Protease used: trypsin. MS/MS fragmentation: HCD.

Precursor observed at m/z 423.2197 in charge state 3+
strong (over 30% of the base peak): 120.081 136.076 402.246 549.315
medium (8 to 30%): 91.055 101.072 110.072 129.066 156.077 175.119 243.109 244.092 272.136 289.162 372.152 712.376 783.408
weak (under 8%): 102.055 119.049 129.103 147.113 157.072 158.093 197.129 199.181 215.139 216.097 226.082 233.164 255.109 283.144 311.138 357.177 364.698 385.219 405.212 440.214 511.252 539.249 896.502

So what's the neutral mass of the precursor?
It is 1266.637 Da, since (m/z − 1.00728) × 3 gives that value.

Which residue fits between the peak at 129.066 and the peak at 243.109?
A residue mass of 114.043, that of asparagine (N), matches the observed gap of 114.043.

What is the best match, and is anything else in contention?
GANELAYFLNR - almost certain

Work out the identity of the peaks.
{"y1": 175.119, "y2": 289.162, "y3": 402.246, "y4": 549.315, "y5": 712.376, "y6": 783.408, "y7": 896.502, "b2": 129.066, "b3": 243.109, "b4": 372.152, "y1-NH3": 158.093, "y2-NH3": 272.136, "y3-NH3": 385.219, "b3-NH3": 226.082, "b6-NH3": 539.249, "a2": 101.072, "int(NE-CO)": 216.097, "int(NE)": 244.092, "int(YF-CO)": 283.144, "int(YF)": 311.138, "int(NEL)": 357.177, "imm E": 102.055, "imm F": 120.081, "imm Y": 136.076}

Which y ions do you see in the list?
y1, y2, y3, y4, y5, y6 and y7.

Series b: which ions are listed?
b2, b3 and b4.